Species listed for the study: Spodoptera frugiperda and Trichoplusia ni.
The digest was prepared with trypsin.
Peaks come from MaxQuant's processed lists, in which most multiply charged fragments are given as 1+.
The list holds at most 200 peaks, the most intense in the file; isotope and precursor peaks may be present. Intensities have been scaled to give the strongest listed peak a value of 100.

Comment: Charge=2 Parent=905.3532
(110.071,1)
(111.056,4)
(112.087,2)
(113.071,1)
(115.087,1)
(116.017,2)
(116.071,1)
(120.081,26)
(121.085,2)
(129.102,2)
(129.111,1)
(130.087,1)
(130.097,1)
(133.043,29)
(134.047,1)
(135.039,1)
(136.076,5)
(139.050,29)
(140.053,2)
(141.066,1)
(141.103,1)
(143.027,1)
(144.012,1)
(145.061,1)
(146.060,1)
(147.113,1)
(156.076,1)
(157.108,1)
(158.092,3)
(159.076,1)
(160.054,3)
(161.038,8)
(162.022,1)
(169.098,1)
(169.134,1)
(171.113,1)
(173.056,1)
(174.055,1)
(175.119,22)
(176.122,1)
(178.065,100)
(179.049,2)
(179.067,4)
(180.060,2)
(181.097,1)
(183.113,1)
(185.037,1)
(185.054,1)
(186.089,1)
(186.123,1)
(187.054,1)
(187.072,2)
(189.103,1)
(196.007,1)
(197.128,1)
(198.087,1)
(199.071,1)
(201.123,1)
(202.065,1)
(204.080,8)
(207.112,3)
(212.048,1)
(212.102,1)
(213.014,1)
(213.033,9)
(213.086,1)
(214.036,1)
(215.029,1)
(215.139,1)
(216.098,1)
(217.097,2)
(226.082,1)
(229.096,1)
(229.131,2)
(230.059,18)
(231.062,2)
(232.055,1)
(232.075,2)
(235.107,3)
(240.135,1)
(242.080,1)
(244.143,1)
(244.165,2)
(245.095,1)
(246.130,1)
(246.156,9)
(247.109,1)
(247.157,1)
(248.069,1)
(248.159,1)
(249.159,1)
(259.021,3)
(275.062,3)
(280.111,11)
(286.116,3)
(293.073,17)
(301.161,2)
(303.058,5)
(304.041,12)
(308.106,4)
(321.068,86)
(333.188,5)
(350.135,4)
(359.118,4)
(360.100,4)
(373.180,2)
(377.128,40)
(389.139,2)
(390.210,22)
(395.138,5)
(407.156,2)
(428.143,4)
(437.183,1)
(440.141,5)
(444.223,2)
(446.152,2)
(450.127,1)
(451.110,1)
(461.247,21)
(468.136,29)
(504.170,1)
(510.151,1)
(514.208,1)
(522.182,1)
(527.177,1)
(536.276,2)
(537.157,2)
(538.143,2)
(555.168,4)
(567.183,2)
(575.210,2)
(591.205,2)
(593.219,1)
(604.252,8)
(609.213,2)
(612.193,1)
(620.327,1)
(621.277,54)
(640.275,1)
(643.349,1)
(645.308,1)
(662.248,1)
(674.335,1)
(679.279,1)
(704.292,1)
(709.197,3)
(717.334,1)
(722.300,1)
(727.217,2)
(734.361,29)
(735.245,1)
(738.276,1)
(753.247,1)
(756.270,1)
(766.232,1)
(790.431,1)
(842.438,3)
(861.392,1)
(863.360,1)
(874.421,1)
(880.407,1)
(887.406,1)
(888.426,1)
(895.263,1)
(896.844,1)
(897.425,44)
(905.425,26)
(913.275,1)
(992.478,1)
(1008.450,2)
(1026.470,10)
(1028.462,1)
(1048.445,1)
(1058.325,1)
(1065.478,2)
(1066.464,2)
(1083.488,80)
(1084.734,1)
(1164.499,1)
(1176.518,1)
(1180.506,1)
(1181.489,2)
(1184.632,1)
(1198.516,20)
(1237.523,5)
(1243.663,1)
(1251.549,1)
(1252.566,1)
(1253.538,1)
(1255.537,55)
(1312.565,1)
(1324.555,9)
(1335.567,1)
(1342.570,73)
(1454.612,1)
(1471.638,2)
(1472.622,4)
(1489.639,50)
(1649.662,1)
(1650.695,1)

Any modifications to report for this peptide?
Yes, the peptide bears carbamidomethylation on C1, carbamidomethylation on C2 and carbamidomethylation on C11.

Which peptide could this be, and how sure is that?
C[Carbamidomethyl]C[Carbamidomethyl]FSGDGEYIC[Carbamidomethyl]AGSAR
Reliability: 99%

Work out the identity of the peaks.
immonium R-NH3 = 112.087 | immonium F = 120.081 | immonium F 13C = 121.085 | a1 = 133.043 | a1 13C = 134.047 | immonium Y = 136.076 | internal SA-H2O = 141.066 | internal SG = 145.061 | y1-H2O = 157.108 | y1-NH3 = 158.092 | internal SA = 159.076 | internal GD = 173.056 | y1 = 175.119 | y1 13C = 176.122 | internal GE = 187.072 | internal AGS-H2O = 198.087 | internal C[Carbamidomethyl]A-CO = 204.080 | internal FS-CO = 207.112 | internal AGS = 216.098 | internal FS-H2O = 217.097 | y2-NH3 = 229.131 | internal C[Carbamidomethyl]A = 232.075 | internal FS = 235.107 | y2 = 246.156 | y2 13C = 247.157 | internal C[Carbamidomethyl]F-CO = 280.111 | a2 = 293.073 | b2-H2O = 303.058 | internal C[Carbamidomethyl]F = 308.106 | b2 = 321.068 | y3 = 333.188 | internal GEY = 350.135 | internal GDGE = 359.118 | y4-NH3 = 373.180 | internal C[Carbamidomethyl]FS-H2O = 377.128 | y4 = 390.210 | internal C[Carbamidomethyl]FS = 395.138 | internal FSGD = 407.156 | internal YIC[Carbamidomethyl] = 437.183 | a3 = 440.141 | y5-NH3 = 444.223 | b3-H2O = 450.127 | y5 = 461.247 | b3 = 468.136 | a4 = 527.177 | b4-H2O = 537.157 | b4 = 555.168 | y6-NH3 = 604.252 | b5 = 612.193 | y6 = 621.277 | y7-NH3 = 717.334 | b6 = 727.217 | y7 = 734.361 | b7-H2O = 766.232 | b8-H2O = 895.263 | prec-NH3++ = 896.844 | y8 = 897.425 | b8 = 913.275 | y9-H2O = 1008.450 | y9 = 1026.470 | b9-H2O = 1058.325 | y10-H2O = 1065.478 | y10-NH3 = 1066.464 | y10 = 1083.488 | y11-H2O = 1180.506 | y11-NH3 = 1181.489 | y11 = 1198.516 | y12-H2O = 1237.523 | y12 = 1255.537 | y13-H2O = 1324.555 | y13 = 1342.570 | y14-H2O = 1471.638 | y14-NH3 = 1472.622 | y14 = 1489.639 | y15 = 1649.662

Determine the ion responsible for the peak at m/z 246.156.
The peak at m/z 246.156 is y2: the last 2 residues (AR), charge 1+.